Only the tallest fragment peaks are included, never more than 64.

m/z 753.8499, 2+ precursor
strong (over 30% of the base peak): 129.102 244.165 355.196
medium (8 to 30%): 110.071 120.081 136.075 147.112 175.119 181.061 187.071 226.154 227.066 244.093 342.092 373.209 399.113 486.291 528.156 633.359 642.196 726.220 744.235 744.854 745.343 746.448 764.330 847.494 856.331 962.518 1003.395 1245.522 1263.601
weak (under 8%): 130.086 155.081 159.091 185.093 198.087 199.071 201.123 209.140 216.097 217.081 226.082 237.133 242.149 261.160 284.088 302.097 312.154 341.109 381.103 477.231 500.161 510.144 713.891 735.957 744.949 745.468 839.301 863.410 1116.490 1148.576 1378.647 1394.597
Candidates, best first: {"QDDGEDTLFLEPK": "99%"}
Modified residues: none
Calculated mass: 1505.6886 Da
Bonds covered: 11 of 12
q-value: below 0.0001
Neutral mass: 1505.685 Da
Order not fixed by the main ion series: G4-E5
Matched peaks: 120.081 (imm(F)); 129.102 (y1-H2O); 130.086 (y1-NH3); 147.112 (y1); 187.071 (internal-GE); 199.071 (internal-DT-H2O); 216.097 (a2); 217.081 (internal-DT); 226.082 (b2-H2O); 226.154 (y2-H2O); 227.066 (b2-NH3); 244.093 (b2); 244.165 (y2); 261.160 (internal-LF); 284.088 (internal-DGE-H2O); 302.097 (internal-DGE); 341.109 (b3-H2O); 342.092 (b3-NH3); 355.196 (y3-H2O); 373.209 (y3); 399.113 (b4-NH3); 477.231 (internal-DTLF); 486.291 (y4); 528.156 (b5-NH3); 633.359 (y5); 642.196 (b6-H2O); 744.235 (b7-NH3); 744.854 (precursor-H2O^2); 745.343 (precursor-NH3^2); 746.448 (y6); 847.494 (y7); 856.331 (b8-H2O); 962.518 (y8); 1003.395 (b9-H2O); 1116.490 (b10-H2O); 1148.576 (y10); 1245.522 (b11-H2O); 1263.601 (y11); 1378.647 (y12)

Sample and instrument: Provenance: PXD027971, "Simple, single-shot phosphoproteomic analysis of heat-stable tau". The study covers Macaca mulatta and Rattus norvegicus. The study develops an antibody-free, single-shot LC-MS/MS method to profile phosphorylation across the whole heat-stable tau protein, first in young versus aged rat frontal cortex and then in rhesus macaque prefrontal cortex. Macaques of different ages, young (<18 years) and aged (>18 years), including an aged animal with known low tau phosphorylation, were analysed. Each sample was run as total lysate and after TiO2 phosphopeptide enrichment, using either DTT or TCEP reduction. Recorded for this sample: material: dorsolateral prefrontal cortex; time: 25.3 years of age; age group: aged; extract: heat-stable fraction, total lysate (unenriched). The digest was prepared with trypsin. What were the spectra measured on? Q Exactive.